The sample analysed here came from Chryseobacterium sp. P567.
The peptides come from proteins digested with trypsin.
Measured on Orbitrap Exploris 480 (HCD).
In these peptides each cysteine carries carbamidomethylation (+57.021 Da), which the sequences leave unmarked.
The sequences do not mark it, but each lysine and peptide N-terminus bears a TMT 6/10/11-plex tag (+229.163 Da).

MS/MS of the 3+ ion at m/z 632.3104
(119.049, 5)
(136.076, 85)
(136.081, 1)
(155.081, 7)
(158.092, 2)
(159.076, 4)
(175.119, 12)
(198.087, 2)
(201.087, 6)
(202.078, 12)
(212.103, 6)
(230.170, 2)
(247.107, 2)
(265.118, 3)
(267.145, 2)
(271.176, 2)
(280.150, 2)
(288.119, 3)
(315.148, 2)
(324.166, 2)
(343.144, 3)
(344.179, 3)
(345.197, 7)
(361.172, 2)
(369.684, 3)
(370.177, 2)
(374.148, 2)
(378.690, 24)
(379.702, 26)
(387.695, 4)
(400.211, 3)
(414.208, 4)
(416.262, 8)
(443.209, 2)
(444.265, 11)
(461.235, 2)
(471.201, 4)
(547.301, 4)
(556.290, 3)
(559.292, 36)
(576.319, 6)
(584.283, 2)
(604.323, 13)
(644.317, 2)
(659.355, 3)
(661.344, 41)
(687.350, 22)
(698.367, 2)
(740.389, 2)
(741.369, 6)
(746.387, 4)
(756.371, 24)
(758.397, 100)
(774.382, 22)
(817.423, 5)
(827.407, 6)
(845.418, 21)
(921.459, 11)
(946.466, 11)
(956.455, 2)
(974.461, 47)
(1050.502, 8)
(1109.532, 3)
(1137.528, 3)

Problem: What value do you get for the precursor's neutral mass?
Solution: 1893.909 Da. Working: subtract the proton mass 1.00728 from the m/z, then multiply by 3.

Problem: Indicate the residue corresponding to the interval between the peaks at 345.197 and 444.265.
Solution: The gap amounts to 99.068; the matching residue is valine (V) at residue mass 99.068.

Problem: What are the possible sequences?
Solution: DVDQSAEYPGGMGALR [99%]

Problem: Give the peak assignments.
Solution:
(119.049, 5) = ?
(136.076, 85) = imm(Y)
(136.081, 1) = ?
(155.081, 7) = PG internal
(158.092, 2) = y1-NH3
(159.076, 4) = SA internal
(175.119, 12) = y1
(198.087, 2) = ?
(201.087, 6) = AE internal
(202.078, 12) = ?
(212.103, 6) = PGG internal
(230.170, 2) = intact tag
(247.107, 2) = ?
(265.118, 3) = ?
(267.145, 2) = ?
(271.176, 2) = y2-NH3
(280.150, 2) = ?
(288.119, 3) = SAE internal
(315.148, 2) = ?
(324.166, 2) = ?
(343.144, 3) = PGGM internal
(344.179, 3) = ?
(345.197, 7) = b1
(361.172, 2) = ?
(369.684, 3) = ?
(370.177, 2) = ?
(374.148, 2) = ?
(378.690, 24) = ?
(379.702, 26) = y8^2
(387.695, 4) = ?
(400.211, 3) = ?
(414.208, 4) = ?
(416.262, 8) = y4
(443.209, 2) = ?
(444.265, 11) = b2
(461.235, 2) = y9^2
(471.201, 4) = PGGMGA internal
(547.301, 4) = y5
(556.290, 3) = ?
(559.292, 36) = b3
(576.319, 6) = ?
(584.283, 2) = ?
(604.323, 13) = y6
(644.317, 2) = y7-NH3
(659.355, 3) = a4
(661.344, 41) = y7
(687.350, 22) = b4
(698.367, 2) = ?
(740.389, 2) = ?
(741.369, 6) = y8-NH3
(746.387, 4) = a5
(756.371, 24) = b5-H2O
(758.397, 100) = y8
(774.382, 22) = b5
(817.423, 5) = a6
(827.407, 6) = b6-H2O
(845.418, 21) = b6
(921.459, 11) = y9
(946.466, 11) = a7
(956.455, 2) = b7-H2O
(974.461, 47) = b7
(1050.502, 8) = y10
(1109.532, 3) = a8
(1137.528, 3) = b8

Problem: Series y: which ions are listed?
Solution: y1, y4, y5, y6, y7, y8, y9 and y10.

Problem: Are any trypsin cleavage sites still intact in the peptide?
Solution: Zero missed sites.

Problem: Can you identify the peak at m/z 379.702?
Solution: The ion y8^2 accounts for m/z 379.702: the last 8 residues (PGGMGALR), charge 2+.

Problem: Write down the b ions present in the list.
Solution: b1, b2, b3, b4, b5, b6, b7 and b8.